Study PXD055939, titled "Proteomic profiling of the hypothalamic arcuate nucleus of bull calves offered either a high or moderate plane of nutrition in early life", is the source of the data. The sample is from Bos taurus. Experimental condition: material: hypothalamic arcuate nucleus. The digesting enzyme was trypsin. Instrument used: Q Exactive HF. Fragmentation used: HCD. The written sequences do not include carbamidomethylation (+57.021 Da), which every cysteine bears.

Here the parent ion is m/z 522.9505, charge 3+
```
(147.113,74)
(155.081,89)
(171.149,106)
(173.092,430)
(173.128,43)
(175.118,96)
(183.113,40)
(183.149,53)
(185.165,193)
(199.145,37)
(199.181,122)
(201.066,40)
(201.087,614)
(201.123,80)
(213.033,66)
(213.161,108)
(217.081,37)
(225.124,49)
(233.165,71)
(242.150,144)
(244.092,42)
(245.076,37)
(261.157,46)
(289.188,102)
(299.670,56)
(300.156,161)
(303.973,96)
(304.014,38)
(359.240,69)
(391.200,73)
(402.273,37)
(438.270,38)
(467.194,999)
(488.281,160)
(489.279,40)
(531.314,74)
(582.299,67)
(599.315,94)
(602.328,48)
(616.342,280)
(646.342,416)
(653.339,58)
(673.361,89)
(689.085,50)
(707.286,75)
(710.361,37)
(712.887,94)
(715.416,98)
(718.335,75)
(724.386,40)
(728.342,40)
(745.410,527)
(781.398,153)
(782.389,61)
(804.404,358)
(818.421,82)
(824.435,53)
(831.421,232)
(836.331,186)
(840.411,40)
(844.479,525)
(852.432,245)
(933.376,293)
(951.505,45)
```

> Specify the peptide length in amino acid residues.
16 residues in total.

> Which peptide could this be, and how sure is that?
#1 AAPRGEAAGAVQELAR 99%

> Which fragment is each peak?
y1 +R at 175.118, y3 +LA at 359.240, y4 +E at 488.281, y5 +Q at 616.342, y6 +V at 715.416, y14²⁺ at 712.887, b6 at 582.299, b7 +A at 653.339, b8 +A at 724.386, b9 +G at 781.398, b9²⁺ at 391.200, b10 +A at 852.432, b11 +V at 951.505, y5-NH3 at 599.315, y5-H2O²⁺ at 299.670, y5-NH3²⁺ at 300.156, a10 at 824.435

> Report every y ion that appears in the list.
y1, y3, y4, y5, y6 and y14.

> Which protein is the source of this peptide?
Proprotein convertase subtilisin/kexin type 1 inhibitor (PCSK1N, F6Q794), residues 106 to 121.

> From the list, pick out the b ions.
b6, b7, b8, b9, b10 and b11.